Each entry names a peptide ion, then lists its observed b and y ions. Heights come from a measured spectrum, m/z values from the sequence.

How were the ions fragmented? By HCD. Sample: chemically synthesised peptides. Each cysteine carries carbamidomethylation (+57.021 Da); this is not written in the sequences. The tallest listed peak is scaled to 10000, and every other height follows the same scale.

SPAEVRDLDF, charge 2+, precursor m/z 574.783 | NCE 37
```
• 166.086 → 2800 = y1;
• 185.092 → 3401 = b2;
• 256.129 → 1200 = b3;
• 281.113 → 1000 = y2;
• 378.188 → 300 = b7 2+;
• 385.172 → 500 = b4;
• 531.267 → 1100 = y9 2+;
• 640.341 → 200 = b6;
• 665.325 → 1400 = y5;
• 755.368 → 1300 = b7;
• 764.394 → 4600 = y6;
• 868.452 → 400 = b8;
• 893.436 → 5098 = y7;
• 964.473 → 10000 = y8;
• 983.479 → 1700 = b9;
• 1061.526 → 700 = y9
```

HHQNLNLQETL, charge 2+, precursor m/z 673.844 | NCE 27
```
• 132.102 → 2700 = y1;
• 233.150 → 6099 = y2;
• 275.125 → 2300 = b2;
• 362.192 → 1600 = y3;
• 372.680 → 4399 = b6 2+;
• 403.184 → 700 = b3;
• 429.222 → 5601 = b7 2+;
• 493.252 → 6602 = b8 2+;
• 517.227 → 1500 = b4;
• 557.773 → 10000 = b9 2+;
• 608.297 → 5498 = b10 2+;
• 630.311 → 3799 = b5;
• 744.354 → 6099 = b6;
• 857.438 → 9199 = b7;
• 985.496 → 7500 = b8;
• 1114.539 → 6001 = b9
```

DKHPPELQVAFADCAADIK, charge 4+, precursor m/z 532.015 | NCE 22
```
• 147.113 → 500 = y1;
• 260.197 → 1300 = y2;
• 339.168 → 600 = y6 2+;
• 372.533 → 500 = b10 3+;
• 375.224 → 400 = y3;
• 396.681 → 500 = y7 2+;
• 421.556 → 400 = b11 3+;
• 432.200 → 300 = y8 2+;
• 445.235 → 500 = b12 3+;
• 446.261 → 3000 = y4;
• 473.243 → 1700 = b8 2+;
• 483.577 → 400 = b13 3+;
• 505.734 → 500 = y9 2+;
• 517.298 → 3601 = y5;
• 522.777 → 5298 = b9 2+;
• 558.296 → 10000 = b10 2+;
• 627.977 → 7500 = y17 3+;
• 631.830 → 6802 = b11 2+;
• 667.349 → 3000 = b12 2+;
• 677.329 → 2700 = y6;
• 724.862 → 3999 = b13 2+;
• 792.356 → 3501 = y7;
• 804.877 → 600 = b14 2+;
• 863.393 → 1500 = y8;
• 1010.461 → 1600 = y9
```

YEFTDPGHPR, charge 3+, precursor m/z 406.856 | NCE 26
```
• 175.119 → 600 = y1;
• 205.119 → 1000 = y3 2+;
• 233.630 → 300 = y4 2+;
• 272.172 → 3301 = y2;
• 282.156 → 10000 = y5 2+;
• 293.113 → 2800 = b2;
• 339.670 → 800 = y6 2+;
• 390.193 → 700 = y7 2+;
• 409.231 → 900 = y3;
• 440.182 → 100 = b3;
• 463.728 → 1200 = y8 2+;
• 466.252 → 1700 = y4;
• 528.249 → 200 = y9 2+;
• 563.305 → 10000 = y5;
• 656.256 → 200 = b5;
• 678.332 → 1600 = y6;
• 779.379 → 1200 = y7
```